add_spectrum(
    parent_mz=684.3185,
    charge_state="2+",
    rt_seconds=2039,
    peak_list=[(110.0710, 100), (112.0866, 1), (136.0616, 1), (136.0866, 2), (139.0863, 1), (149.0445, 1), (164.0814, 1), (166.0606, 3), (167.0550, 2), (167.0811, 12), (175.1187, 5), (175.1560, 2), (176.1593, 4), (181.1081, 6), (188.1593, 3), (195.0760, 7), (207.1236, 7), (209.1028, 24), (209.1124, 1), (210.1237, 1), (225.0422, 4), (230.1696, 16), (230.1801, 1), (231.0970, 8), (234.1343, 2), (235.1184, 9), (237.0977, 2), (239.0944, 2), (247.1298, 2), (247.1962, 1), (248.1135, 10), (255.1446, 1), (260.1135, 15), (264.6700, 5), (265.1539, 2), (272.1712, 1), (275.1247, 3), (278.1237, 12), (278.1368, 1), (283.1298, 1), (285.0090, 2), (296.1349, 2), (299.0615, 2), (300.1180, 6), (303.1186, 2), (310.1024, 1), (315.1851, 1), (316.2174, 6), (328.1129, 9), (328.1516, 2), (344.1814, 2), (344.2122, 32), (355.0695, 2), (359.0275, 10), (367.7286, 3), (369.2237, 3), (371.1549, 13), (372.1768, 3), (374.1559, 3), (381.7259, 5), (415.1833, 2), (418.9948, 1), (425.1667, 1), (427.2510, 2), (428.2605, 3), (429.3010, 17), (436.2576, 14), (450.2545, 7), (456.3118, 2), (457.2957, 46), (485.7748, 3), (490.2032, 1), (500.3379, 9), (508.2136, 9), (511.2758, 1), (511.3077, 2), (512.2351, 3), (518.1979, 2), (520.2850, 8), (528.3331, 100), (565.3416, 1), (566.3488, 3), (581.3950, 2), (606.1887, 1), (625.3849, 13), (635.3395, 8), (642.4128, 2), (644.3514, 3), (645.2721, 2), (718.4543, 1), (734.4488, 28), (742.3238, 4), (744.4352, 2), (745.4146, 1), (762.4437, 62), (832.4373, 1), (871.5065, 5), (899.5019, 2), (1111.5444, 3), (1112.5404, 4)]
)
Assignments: y(2) +PD = 231.0970; y(5) +HAS[Phospho] = 606.1887; b(1) +[TMT6plex]-N = 344.2122; b(2) +L = 457.2957; b(3) +A = 528.3331; b(4) +P = 625.3849; b(5) +H = 762.4437; b(5)²⁺ = 381.7259; b(6) +H = 899.5019; b(6)²⁺ = 450.2545; b(7)²⁺ +A = 485.7748; y(3)-H3PO4 = 300.1180; y(4)-H3PO4 = 371.1549; y(5)-H3PO4 = 508.2136; y(6)-H3PO4 = 645.2721; y(7)-H3PO4 = 742.3238; b(3)-NH3 = 511.3077; b(5)-H2O = 744.4352; b(5)-NH3 = 745.4146; b(8)-H3PO4²⁺ = 520.2850; a(1) = 316.2174; a(2) = 429.3010; a(3) = 500.3379; a(5) = 734.4488; a(6) = 871.5065; internal HA-CO = 181.1081; internal PH-CO = 207.1236; internal HA = 209.1028; internal PH = 235.1184; internal HH-CO = 247.1298; internal HH = 275.1247; internal PHH = 372.1768; imm H = 110.0710; tag ion = 230.1696
Candidate: [TMT6plex]-NLAPHHAS[Phospho]PD
Probability: 99%
Chemical formula: C53[13C]4H88N16[15N]O20P; Monoisotopic mass: 1366.6234 Da; Explained intensity: 73%; Source protein: Nuclear receptor corepressor 2 (NCOR2, Q9Y618); Protein's organism: Homo sapiens; Precursor neutral mass: 1366.622 Da; Peptide ends: one end was not made by the enzyme; Order not fixed by the main ion series: P9-D10

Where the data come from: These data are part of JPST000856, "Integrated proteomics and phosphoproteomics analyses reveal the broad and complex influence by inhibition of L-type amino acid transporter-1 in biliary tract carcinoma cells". Species sampled: Homo sapiens. Sample conditions: strain: KKU-213; material: biliary tract cancer cells; extract: IMAC phosphopeptide enrichment. Proteolysis was carried out with trypsin. Run on Q Exactive.